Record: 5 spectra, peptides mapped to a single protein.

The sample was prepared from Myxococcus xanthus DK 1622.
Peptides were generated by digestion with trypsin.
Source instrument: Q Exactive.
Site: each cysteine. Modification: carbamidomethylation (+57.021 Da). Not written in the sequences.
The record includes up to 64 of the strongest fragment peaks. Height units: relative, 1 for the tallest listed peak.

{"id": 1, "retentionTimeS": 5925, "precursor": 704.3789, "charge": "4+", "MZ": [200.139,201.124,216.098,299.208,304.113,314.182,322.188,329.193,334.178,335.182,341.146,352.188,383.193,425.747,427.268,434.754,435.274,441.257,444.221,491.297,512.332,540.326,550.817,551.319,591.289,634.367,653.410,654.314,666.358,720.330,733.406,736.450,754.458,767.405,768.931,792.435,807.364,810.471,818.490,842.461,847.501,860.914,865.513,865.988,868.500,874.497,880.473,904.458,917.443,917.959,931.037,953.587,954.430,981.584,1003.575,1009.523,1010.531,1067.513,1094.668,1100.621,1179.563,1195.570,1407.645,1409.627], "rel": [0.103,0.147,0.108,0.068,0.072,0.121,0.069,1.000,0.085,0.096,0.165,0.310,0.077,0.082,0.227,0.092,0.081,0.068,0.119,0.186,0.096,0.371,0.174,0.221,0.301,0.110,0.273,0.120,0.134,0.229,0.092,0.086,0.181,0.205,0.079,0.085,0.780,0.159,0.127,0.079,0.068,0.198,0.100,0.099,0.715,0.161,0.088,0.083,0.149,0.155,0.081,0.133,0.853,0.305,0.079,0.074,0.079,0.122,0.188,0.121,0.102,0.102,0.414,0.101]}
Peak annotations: 329.193 is y3, 444.221 is y4, 591.289 is y5, 720.330 is y6, 807.364 is y7, 954.430 is y8, 1067.513 is y9, 1195.570 is y10, 1407.645 is y12, 860.914 is y15^2, 441.257 is b4, 540.326 is b5, 653.410 is b6, 754.458 is b7, 868.500 is b8, 434.754 is b8^2, 981.584 is b9, 491.297 is b9^2, 1094.668 is b10, 427.268 is b12^3, 810.471 is b15^2, 874.497 is b16^2, 931.037 is b17^2, 736.450 is b7-18, 425.747 is b8-18^2, 865.988 is b16-17^2, 512.332 is a5, 953.587 is a9, 216.098 is internal TN, 299.208 is internal LGK, 314.182 is internal GKQ, 341.146 is internal QPD
Possible identities:
  GRLNVLTNILGKQPDQIFSEFDGPR (confidence 0.99)

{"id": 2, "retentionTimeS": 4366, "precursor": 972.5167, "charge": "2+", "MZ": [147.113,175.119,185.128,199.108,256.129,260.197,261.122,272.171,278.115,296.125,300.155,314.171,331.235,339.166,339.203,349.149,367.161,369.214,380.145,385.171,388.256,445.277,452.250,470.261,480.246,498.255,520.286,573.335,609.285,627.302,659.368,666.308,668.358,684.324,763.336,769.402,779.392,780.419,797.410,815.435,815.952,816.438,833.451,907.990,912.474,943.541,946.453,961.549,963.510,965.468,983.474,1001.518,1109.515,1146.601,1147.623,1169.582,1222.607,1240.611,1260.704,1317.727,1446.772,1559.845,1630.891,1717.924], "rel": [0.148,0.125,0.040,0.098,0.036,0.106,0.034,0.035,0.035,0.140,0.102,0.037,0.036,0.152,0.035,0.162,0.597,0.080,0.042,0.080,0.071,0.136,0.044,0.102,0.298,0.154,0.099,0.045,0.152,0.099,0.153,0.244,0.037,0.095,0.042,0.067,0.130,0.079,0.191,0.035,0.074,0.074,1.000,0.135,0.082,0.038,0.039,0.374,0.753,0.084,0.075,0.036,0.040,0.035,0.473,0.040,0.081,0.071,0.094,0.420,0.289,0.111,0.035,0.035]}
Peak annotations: 147.113 is y1, 260.197 is y2, 331.235 is y3, 388.256 is y4, 445.277 is y5, 573.335 is y6, 833.451 is y8, 961.549 is y9, 1147.623 is y10, 1260.704 is y11, 1317.727 is y12, 659.368 is y12^2, 1446.772 is y13, 1559.845 is y14, 780.419 is y14^2, 1630.891 is y15, 815.952 is y15^2, 1717.924 is y16, 907.990 is y17^2, 385.171 is b4, 498.255 is b5, 627.302 is b6, 684.324 is b7, 797.410 is b8, 983.474 is b9, 296.125 is b3-18, 367.161 is b4-18, 480.246 is b5-18, 609.285 is b6-18, 666.308 is b7-18, 779.392 is b8-18, 965.468 is b9-18, 199.108 is a2, 470.261 is a5, 963.510 is precursor-18^2, 185.128 is internal AL, 256.129 is internal PSA, 261.122 is internal PY, 300.155 is internal LEG, 314.171 is internal ALE, 349.149 is internal YQG, 369.214 is internal PSAL
Possible identities:
  EPSALEGLWKPYQGGALK (confidence 0.99)

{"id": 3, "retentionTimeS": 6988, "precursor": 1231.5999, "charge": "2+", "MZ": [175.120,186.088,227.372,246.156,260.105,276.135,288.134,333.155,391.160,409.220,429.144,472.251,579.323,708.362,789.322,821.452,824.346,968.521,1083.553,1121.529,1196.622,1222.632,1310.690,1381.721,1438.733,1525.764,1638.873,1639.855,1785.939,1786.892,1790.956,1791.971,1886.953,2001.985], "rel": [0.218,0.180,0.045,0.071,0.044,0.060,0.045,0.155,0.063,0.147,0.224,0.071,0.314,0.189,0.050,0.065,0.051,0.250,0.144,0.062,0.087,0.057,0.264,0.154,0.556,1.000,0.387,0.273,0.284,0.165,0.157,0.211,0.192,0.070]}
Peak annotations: 175.120 is y1, 246.156 is y2, 409.220 is y3, 579.323 is y5, 708.362 is y6, 821.452 is y7, 968.521 is y8, 1083.553 is y9, 1196.622 is y10, 1310.690 is y11, 1381.721 is y12, 1438.733 is y13, 1525.764 is y14, 1638.873 is y15, 1785.939 is y16, 1886.953 is y17, 2001.985 is y18, 186.088 is b2, 333.155 is b3, 824.346 is b7, 276.135 is internal FQ, 391.160 is internal FQD
Possible identities:
  ANFQDTFLSGANIDFIEGLYAR (confidence 0.99)

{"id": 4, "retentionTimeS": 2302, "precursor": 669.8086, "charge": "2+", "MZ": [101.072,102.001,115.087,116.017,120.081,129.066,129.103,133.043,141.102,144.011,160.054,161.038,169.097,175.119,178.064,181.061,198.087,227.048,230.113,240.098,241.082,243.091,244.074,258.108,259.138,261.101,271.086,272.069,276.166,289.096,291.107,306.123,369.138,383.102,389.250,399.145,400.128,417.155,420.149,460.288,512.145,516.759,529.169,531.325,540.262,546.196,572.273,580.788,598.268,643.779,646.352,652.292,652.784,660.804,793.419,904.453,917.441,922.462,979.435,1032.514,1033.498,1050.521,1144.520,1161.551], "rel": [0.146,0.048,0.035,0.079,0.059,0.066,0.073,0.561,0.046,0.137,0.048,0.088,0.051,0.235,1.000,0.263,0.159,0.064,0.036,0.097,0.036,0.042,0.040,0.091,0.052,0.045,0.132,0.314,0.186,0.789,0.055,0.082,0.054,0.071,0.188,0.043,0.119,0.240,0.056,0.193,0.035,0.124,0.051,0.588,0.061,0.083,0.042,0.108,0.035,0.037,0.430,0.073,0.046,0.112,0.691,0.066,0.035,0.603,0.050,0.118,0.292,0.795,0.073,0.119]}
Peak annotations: 175.119 is y1, 276.166 is y2, 389.250 is y3, 460.288 is y4, 531.325 is y5, 646.352 is y6, 793.419 is y7, 922.462 is y8, 1050.521 is y9, 289.096 is b2, 417.155 is b3, 546.196 is b4, 259.138 is y2-17, 904.453 is y8-18, 1032.514 is y9-18, 1033.498 is y9-17, 516.759 is y9-18^2, 1161.551 is y10-17, 580.788 is y10-18^2, 271.086 is b2-18, 272.069 is b2-17, 399.145 is b3-18, 400.128 is b3-17, 529.169 is b4-17, 133.043 is a1, 261.101 is a2, 660.804 is precursor-18^2, 230.113 is internal QE-28, 240.098 is internal QE-18, 258.108 is internal QE, 101.072 is imm Q, 120.081 is imm F
Possible identities:
  CQQEFDAALTR (confidence 0.99)

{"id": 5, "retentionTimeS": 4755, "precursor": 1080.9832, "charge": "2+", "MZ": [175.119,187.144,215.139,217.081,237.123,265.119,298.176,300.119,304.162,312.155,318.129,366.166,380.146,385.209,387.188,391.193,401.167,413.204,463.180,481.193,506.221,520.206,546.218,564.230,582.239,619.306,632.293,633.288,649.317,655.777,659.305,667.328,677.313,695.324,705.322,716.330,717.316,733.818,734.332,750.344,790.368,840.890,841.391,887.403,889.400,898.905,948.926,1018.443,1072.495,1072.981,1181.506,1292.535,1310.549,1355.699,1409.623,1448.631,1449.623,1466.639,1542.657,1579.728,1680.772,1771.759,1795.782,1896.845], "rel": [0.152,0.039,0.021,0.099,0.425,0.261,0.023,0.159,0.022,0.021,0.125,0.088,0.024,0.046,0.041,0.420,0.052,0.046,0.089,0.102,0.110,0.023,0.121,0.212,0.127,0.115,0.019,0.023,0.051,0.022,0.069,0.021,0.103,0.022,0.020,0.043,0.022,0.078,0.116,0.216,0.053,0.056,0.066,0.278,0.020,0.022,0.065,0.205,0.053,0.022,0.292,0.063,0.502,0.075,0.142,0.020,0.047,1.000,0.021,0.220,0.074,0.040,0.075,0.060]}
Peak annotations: 175.119 is y1, 304.162 is y2, 391.193 is y3, 506.221 is y4, 619.306 is y5, 750.344 is y6, 887.403 is y7, 1018.443 is y8, 1181.506 is y9, 1310.549 is y10, 655.777 is y10^2, 1409.623 is y11, 1466.639 is y12, 733.818 is y12^2, 1579.728 is y13, 790.368 is y13^2, 1680.772 is y14, 840.890 is y14^2, 1795.782 is y15, 1896.845 is y16, 948.926 is y16^2, 265.119 is b2, 366.166 is b3, 481.193 is b4, 582.239 is b5, 695.324 is b6, 1542.657 is b13, 1292.535 is y10-18, 1448.631 is y12-18, 1449.623 is y12-17, 889.400 is y15-18^2, 463.180 is b4-18, 564.230 is b5-18, 677.313 is b6-18, 734.332 is b7-18, 237.123 is a2, 667.328 is a6, 187.144 is internal TI-28, 215.139 is internal TI, 217.081 is internal TD, 300.119 is internal TDT-18, 318.129 is internal TDT, 380.146 is internal YTD, 387.188 is internal DTIG, 841.391 is y14^2 M+1
Possible identities:
  TYTDTIGVEYMHMLDSER (confidence 0.99)

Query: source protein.
oxoglutarate dehydrogenase (succinyl-transferring) (sucA, Q1CZK3).

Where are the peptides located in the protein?
ANFQDTFLSGANIDFIEGLYAR (2-23), TYTDTIGVEYMHMLDSER (175-192), GRLNVLTNILGKQPDQIFSEFDGPR (276-300), CQQEFDAALTR (525-535), EPSALEGLWKPYQGGALK (544-561).

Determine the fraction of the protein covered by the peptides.
Residue count: 94 covered of 963 total (10%).